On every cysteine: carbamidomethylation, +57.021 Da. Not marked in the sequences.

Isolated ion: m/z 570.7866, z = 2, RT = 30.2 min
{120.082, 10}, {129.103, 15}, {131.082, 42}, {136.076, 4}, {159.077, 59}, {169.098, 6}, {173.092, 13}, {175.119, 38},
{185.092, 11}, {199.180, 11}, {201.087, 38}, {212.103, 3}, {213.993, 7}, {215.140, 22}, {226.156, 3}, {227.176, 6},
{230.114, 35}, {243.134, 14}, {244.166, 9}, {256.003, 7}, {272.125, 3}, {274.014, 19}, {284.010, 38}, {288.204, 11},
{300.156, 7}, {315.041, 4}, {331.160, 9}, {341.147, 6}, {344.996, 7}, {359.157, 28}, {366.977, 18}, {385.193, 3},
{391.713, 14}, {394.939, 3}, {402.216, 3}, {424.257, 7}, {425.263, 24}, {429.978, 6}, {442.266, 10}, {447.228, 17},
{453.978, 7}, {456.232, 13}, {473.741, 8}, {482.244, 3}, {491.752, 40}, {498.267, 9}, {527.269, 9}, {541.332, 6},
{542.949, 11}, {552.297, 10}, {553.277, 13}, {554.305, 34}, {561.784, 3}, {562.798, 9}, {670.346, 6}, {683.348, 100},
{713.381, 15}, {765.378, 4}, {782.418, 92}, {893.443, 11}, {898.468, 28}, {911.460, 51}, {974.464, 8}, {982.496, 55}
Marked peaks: y1 +R at 175.119, y2 +L at 288.204, y3 +H at 425.263, y4 +E at 554.305, y5 +E at 683.348, y6 +V at 782.418, y6++ at 391.713, y7 +E at 911.460, y7++ at 456.232, y8 +A at 982.496, y8++ at 491.752, y9++ +A at 527.269, b2 +SA at 159.077, b3 +A at 230.114, b4 +E at 359.157, y7-H2O at 893.443, y7-H2O++ at 447.228, b3-H2O at 212.103, b4-H2O at 341.147, a2 at 131.082, a4 at 331.160, parent-H2O++ at 561.784, internal AE-CO at 173.092, internal AE at 201.087, internal AAE at 272.125, internal AEV at 300.156
Assignment: SAAEVEEHLR (firm, 99%)
Theoretical neutral mass: 1139.5571 Da; Error: +1.4 ppm; Bond coverage: 9 of 9; Organism: Homo sapiens; Order taken from the database: none

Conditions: Derived from Homo sapiens. The method of fragmentation was HCD.